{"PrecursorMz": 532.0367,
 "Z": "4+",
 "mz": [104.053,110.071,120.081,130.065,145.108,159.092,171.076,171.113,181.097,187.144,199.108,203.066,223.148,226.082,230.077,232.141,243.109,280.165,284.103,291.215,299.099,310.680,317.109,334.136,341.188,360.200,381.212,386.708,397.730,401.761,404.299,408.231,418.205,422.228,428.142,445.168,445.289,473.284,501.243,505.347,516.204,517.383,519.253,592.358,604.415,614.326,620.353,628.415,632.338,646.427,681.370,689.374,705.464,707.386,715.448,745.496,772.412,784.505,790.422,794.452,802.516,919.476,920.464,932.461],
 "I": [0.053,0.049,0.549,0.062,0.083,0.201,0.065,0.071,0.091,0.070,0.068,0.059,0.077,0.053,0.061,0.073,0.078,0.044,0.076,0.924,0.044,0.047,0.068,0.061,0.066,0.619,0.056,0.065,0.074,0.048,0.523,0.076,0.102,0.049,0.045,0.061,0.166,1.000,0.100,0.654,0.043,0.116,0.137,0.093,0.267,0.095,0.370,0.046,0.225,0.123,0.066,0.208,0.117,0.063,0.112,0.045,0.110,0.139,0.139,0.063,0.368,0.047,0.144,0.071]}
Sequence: (+144.10)-SQIFSTASDNQPTVTIK(+144.10)
Conf.: 99%
Mods: an iTRAQ 4-plex tag on the N-terminus and an iTRAQ 4-plex tag on K17
Monoisotopic mass: 2124.1306 Da
Mass error: -6.1 ppm
Protein match: Endoplasmic reticulum chaperone BiP (Hspa5, P20029)
Protein's organism: Mus musculus
Order not fixed by the main ion series: T6-Q11
Interpreted peaks:
- 473.284: b3
- 291.215: y1
- 505.347: y3
- 360.200: b2
- 120.081: imm F
- 404.299: y2
- 620.353: b4
- 802.516: y6
- 604.415: y4
- 689.374: b5-H2O
- 445.289: a3
- 790.422: b6-H2O
- 784.505: y6-H2O
- 705.464: y5
- 592.358: a4
- 181.097: int. PT-H2O
- 145.108: cleaved tag
- 243.109: int. NQ
- 232.141: b1
- 171.113: int. PT-CO
- 199.108: int. PT
- 317.109: int. SDN
- 707.386: b5
- 230.077: int. DN
- 445.168: int. SDNQ
- 203.066: int. SD
- 401.761: y6++
- 299.099: int. SDN-H2O

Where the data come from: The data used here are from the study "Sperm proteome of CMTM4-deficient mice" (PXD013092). Source organism: Mus musculus. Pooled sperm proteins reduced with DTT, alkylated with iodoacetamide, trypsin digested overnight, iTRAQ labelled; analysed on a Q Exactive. Recorded for this sample: material: sperm; itraq mix: Cmtm4 knockout and wild type. Proteins were cut into peptides with trypsin. For these measurements the instrument was Q Exactive.